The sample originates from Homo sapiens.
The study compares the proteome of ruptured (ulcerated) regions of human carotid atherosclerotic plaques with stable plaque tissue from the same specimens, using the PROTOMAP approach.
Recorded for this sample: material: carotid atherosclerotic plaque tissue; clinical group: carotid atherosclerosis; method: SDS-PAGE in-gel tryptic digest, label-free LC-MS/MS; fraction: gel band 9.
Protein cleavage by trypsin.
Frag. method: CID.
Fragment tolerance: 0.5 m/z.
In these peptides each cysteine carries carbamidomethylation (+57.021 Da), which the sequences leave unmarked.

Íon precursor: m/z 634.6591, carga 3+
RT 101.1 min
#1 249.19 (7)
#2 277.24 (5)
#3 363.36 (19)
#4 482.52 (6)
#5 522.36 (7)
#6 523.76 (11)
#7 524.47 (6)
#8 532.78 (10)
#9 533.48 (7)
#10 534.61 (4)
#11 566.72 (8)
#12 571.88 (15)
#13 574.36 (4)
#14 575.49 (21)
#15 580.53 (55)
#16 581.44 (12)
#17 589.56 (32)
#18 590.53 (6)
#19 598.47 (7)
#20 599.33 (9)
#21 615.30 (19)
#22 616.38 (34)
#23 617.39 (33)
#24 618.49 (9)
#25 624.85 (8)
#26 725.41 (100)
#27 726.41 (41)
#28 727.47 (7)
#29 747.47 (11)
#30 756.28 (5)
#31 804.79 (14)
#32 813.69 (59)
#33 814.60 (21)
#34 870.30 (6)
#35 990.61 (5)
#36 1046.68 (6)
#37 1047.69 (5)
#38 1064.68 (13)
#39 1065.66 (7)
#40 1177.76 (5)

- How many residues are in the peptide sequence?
  It contains 16 residues.

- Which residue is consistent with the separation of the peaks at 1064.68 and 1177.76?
  That is a gap of 113.08, so it matches leucine or isoleucine (L/I) (residue mass 113.08).

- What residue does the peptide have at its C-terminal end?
  Lysine (K)

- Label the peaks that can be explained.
  725.41 → y6
363.36 → y6^2
756.28 → y13^2
813.69 → y14^2 +D
482.52 → b8^2
1064.68 → b9 +T
532.78 → b9^2
1177.76 → b10 +I
589.56 → b10^2
523.76 → b9-18^2
249.19 → a2
580.53 → y15^3 or b10-18^2
804.79 → b14^2 or y14-18^2
726.41 → y6 M+1
1065.66 → b9 M+1

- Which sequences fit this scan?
  YLDSNKIETIPNGYFK (confidence 0.99)

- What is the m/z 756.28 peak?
  m/z 756.28 = y13^2; the last 13 residues (SNKIETIPNGYFK), charge 2+.

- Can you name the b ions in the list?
  b8, b9 and b10.